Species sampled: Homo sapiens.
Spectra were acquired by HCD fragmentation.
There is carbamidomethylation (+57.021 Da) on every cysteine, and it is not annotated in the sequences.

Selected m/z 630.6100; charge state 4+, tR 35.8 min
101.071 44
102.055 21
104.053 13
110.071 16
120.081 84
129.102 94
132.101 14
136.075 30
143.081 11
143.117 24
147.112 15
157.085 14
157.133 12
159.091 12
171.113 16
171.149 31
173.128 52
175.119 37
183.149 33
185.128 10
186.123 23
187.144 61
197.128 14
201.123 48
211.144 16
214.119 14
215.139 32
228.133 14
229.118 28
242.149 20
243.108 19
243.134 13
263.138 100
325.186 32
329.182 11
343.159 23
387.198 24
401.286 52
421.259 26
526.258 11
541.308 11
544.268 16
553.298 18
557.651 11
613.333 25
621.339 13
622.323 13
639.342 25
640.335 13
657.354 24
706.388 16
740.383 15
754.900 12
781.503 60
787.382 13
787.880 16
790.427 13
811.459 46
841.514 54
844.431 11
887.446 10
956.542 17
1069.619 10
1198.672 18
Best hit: TINQSLLQPLNVEIDPEIQKVK [99%]
Share of listed intensity explained: 40% | Cleavages seen: 11 of 21 | Protein match: Keratin, type II cytoskeletal 1 (KRT1, P04264) | Protein positions: 156-177 | Species: Homo sapiens | Precursor neutral mass: 2518.411 Da | Order taken from the database: T1-I2, Q4-S5, L7-Q8, P9-L10, N11-V12, P16-V21
What each peak is: Imm-Q at 101.07 | Imm-E at 102.06 | y1-H2O at 129.10 | y1 at 147.11 | a2 at 187.14 | b2-H2O at 197.13 | b2 at 215.14 | PLN internal at 325.19 | b3 at 329.18 | NVE internal at 343.16 | y7++ at 421.26 | b5-H2O at 526.26 | y14+++ at 541.31 | b5 at 544.27 | PLNVE internal at 553.30 | b6-H2O at 639.34 | b6-NH3 at 640.34 | b6 at 657.35 | y12++ at 706.39 | y14++ at 811.46 | y7 at 841.51 | y8 at 956.54 | y9 at 1069.62 | y10 at 1198.67